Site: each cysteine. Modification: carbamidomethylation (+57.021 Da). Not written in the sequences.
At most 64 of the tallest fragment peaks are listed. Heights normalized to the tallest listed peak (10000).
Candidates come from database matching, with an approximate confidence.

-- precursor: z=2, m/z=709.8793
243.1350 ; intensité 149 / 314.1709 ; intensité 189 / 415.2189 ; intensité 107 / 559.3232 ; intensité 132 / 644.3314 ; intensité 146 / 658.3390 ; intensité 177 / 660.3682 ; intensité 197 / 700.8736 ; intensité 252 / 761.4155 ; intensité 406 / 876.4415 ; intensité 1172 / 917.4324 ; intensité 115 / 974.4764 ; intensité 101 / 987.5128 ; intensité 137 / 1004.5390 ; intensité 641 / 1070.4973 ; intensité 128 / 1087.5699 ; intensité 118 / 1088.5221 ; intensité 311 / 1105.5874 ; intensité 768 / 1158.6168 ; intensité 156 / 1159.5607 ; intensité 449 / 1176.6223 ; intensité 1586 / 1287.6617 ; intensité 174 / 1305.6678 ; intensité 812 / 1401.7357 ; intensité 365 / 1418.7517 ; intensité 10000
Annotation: y5+ at 559.3232; y6+ at 660.3682; y7+ at 761.4155; y8+ at 876.4415; y9+ at 1004.5390; y10+ at 1105.5874; y11+ at 1176.6223; y12+ at 1305.6678; b2+ at 243.1350; b3+ at 314.1709; b4+ at 415.2189; b6+ at 658.3390; b9+ at 974.4764; b10+ at 1088.5221; b11+ at 1159.5607; y9-NH3+ at 987.5128; y10-H2O+ at 1087.5699; y11-H2O+ at 1158.6168; y12-H2O+ at 1287.6617; y12-H2O++ at 644.3314; p-H2O++ at 700.8736; p+ at 1418.7517
Match: IEATKDTTNNALK
P(correct): 0.99
Chemical formula: C59H103N17O23; Bond coverage: 11 of 12; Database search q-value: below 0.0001; Organism: Chryseobacterium nematophagum; Order not fixed by the main ion series: L12-K13

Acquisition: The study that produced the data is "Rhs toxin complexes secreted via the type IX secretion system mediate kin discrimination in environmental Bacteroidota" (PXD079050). The sample is from Chryseobacterium nematophagum. The digestion used trypsin. The mass spectrometer was timsTOF HT.